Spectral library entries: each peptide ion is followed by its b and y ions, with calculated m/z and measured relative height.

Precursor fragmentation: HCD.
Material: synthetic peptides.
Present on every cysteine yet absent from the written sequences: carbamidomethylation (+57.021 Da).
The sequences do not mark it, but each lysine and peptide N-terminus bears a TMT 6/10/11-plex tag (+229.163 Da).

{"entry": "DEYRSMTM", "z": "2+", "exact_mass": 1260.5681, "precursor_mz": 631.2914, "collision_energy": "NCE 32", "masses": [150.058,251.106,345.197,382.146,397.206,440.722,474.240,506.242,556.766,625.280,637.303,788.343,880.436,917.386,1011.477], "heights": [255,599,477,33,611,322,721,300,566,55,355,999,22,888,44], "annotation": ["y1+","y2+","b1+","y3+","b4++","b5++","b2+","b6++","b7++","y5+","b3+","y6+","b5+","y7+","b6+"]}

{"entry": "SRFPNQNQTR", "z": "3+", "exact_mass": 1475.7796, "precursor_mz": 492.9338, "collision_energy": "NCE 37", "masses": [175.119,237.155,276.167,310.690,404.225,416.237,480.267,518.268,537.288,601.317,646.327,651.841,760.370,857.422,1004.491,1073.569], "heights": [999,456,222,74,148,173,333,308,604,493,321,234,321,567,197,86], "annotation": ["y1+","b2++","y2+","b3++","y3+","b5++","b6++","y4+","b7++","b8++","y5+","b9++","y6+","y7+","y8+","b7+"]}

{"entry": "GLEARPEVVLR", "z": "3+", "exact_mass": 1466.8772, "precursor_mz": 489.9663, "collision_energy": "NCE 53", "masses": [175.119,287.192,288.203,356.721,378.732,387.271,400.276,427.258,470.290,486.340,491.780,529.318,541.314,600.355,615.382,712.435], "heights": [999,659,150,10,110,100,509,60,20,180,190,480,20,90,80,170], "annotation": ["y1+","b1+","y2+","y6++","b5++","y3+","b2+","b6++","y8++","y4+","b7++","b3+","b8++","b4+","y5+","y6+"]}

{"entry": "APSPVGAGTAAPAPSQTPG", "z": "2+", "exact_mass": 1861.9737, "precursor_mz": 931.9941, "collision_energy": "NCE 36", "masses": [173.092,274.140,301.207,398.260,485.292,586.283,681.413,738.435,754.373,809.472,866.493,967.541,1038.578,1109.615,1206.668,1277.705], "heights": [999,250,430,40,280,180,380,170,60,240,170,320,599,749,60,260], "annotation": ["y2+","y3+","b1+","b2+","b3+","y6+","b5+","b6+","y8+","b7+","b8+","b9+","b10+","b11+","b12+","b13+"]}

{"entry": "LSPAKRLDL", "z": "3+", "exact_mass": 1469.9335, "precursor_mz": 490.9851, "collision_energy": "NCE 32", "masses": [430.286,478.321,564.851], "heights": [500,999,999], "annotation": ["b2+","b5++","y8++"]}

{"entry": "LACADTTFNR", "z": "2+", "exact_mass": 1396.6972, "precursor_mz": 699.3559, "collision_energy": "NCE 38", "masses": [175.119,289.162,343.254,414.291,436.230,537.278,574.322,638.326,645.359,753.353,760.386,824.390,861.434,962.481,984.420,1055.458,1109.550,1223.593], "heights": [579,100,679,370,90,80,250,999,160,60,629,70,130,150,130,300,30,120], "annotation": ["y1+","y2+","b1+","b2+","y3+","y4+","b3+","y5+","b4+","y6+","b5+","y7+","b6+","b7+","y8+","y9+","b8+","b9+"]}

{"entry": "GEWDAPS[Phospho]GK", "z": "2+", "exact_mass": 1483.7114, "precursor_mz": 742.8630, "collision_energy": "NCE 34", "masses": [287.192,376.276,416.234,433.297,602.314,717.341,788.378], "heights": [70,210,230,310,70,999,280], "annotation": ["b1+","y1+","b2+","y2+","b3+","b4+","b5+"]}

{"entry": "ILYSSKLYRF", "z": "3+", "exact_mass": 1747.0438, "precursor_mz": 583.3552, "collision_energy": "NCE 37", "masses": [166.086,322.187,343.254,456.338,478.300,485.251,521.816,565.332,575.865,598.335,619.402,632.407,646.864,703.406,706.434,713.939,793.466,1042.625,1129.657,1292.720,1405.804], "heights": [90,50,410,400,40,50,50,80,999,40,210,779,250,689,100,460,50,50,150,150,120], "annotation": ["y1+","y2+","b1+","b2+","y5++","y3+","y6++","y7++","b6++","y4+","b3+","b7++","y8++","y9++","b4+","b8++","b5+","y6+","y7+","y8+","y9+"]}

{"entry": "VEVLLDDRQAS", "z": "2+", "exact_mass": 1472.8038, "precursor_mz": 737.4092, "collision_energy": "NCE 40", "masses": [106.050,177.087,305.146,329.239,458.281,461.247,557.350,576.274,585.340,649.369,670.434,684.888,691.301,783.518,804.385,898.545,917.469,1013.572,1016.537,1145.580], "heights": [50,30,40,440,919,719,689,999,180,30,629,30,70,170,60,290,80,150,120,100], "annotation": ["y1+","y2+","y3+","b1+","b2+","y4+","b3+","y5+","b8++","b9++","b4+","b10++","y6+","b5+","y7+","b6+","y8+","b7+","y9+","y10+"]}

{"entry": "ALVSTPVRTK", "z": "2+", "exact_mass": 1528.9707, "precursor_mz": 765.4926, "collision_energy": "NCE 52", "masses": [301.207,376.276,414.291,477.323,513.360,600.392,701.440,829.546,1017.625], "heights": [999,170,549,140,220,120,30,20,10], "annotation": ["b1+","y1+","b2+","y2+","b3+","b4+","b5+","y5+","y7+"]}

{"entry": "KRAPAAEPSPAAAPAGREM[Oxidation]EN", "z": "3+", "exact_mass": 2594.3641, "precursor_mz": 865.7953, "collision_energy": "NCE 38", "masses": [133.061,372.268,407.787,460.201,491.832,527.350,587.428,591.872,615.283,640.398,683.914,732.440,751.304,767.959,803.477,838.996,887.522,919.394,923.041,951.552,990.431,1053.693,1061.468,1132.505,1182.736,1229.558,1366.821,1413.643], "heights": [20,130,60,30,90,170,40,999,30,200,370,40,20,340,420,330,30,150,50,50,50,30,40,40,170,60,40,50], "annotation": ["y1+","b2++","b3++","y8++","b5++","b6++","b1+","b7++","y12++","b8++","b9++","b10++","y6+","b11++","b12++","b13++","b14++","y8+","b15++","b16++","y9+","b6+","y10+","y11+","b7+","y12+","b9+","y14+"]}

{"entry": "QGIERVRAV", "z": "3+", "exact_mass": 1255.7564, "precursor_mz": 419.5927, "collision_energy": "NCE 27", "masses": [300.701,407.243,415.250,444.293,528.334,657.377], "heights": [666,333,999,333,500,166], "annotation": ["y5++","b5++","b2+","y4+","b3+","b4+"]}

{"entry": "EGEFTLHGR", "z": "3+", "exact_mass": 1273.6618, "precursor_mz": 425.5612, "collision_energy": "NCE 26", "masses": [175.119,185.103,232.140,241.645,292.169,359.213,365.703,369.199,458.735,482.283,522.272,545.277,583.331,692.345,730.399,793.393,906.477], "heights": [70,390,290,180,150,30,140,999,10,539,30,709,270,380,30,280,90], "annotation": ["y1+","y3++","y2+","y4++","y5++","b1+","y6++","y3+","y8++","y4+","b7++","b3+","y5+","b4+","y6+","b5+","b6+"]}